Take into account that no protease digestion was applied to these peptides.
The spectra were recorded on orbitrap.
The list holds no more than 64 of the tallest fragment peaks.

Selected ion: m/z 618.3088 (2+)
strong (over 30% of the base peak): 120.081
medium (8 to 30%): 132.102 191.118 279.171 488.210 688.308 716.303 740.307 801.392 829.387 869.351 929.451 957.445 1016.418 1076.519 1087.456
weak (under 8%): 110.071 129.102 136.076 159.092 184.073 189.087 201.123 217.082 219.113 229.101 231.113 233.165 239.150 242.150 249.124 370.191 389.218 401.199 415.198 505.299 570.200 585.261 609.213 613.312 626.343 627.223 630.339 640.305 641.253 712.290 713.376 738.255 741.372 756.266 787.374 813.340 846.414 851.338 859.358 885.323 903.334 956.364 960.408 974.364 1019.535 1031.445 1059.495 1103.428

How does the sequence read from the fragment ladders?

Precursor m/z 618.3088 at 2+ works out to 1234.603 Da neutral mass.

y ladder from the C-terminus, baseline water + proton = 19.018:
y1 132.102: +113.084 = L/I
y2 279.171: +147.069 = F
y 1019.535: +740.364 = residues not identified by this step
Delta (MH+ - last y): 216.08 = a gap that may be C + L/I, or D + T, or E + S (this step gives no order)

The b ladder begins at 1.007 (a proton) and is read from the N-terminus:
b2 217.082: +216.075 = a gap that may be C + L/I, or D + T, or E + S (this step gives no order)
b4 488.210: +271.128 = a gap that may be D + R (this step gives no order)
b5 585.261: +97.051 = P
b6 716.303: +131.042 = M
b7 829.387: +113.084 = L/I
b8 957.445: +128.058 = Q
Spacing between the final b ion and MH+ minus water: 260.15 = a gap that may be F + L/I (this step gives no order)

From these steps alone: [216.075 Da][271.128 Da]PMLQFL. I and L are not distinguished.

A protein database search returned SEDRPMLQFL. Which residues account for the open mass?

Gap 216.075 -> SE (216.075)
Gap 271.128 -> DR (271.128)
Peptide mass: 1234.602 Da (calculated).

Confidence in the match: confident
Assignments:
| m/z | ion |
|---|---|
| 132.102 | y1 |
| 279.171 | y2 |
| 1019.535 | y8 |
| 217.082 | b2 |
| 488.210 | b4 |
| 585.261 | b5 |
| 716.303 | b6 |
| 829.387 | b7 |
| 415.198 | b7^2 |
| 957.445 | b8 |
| 389.218 | y3-H2O |
| 189.087 | a2 |
| 688.308 | a6 |
| 801.392 | a7 |
| 929.451 | a8 |
| 229.101 | internal-PM |
| 242.150 | internal-LQ |
| 120.081 | immonium F |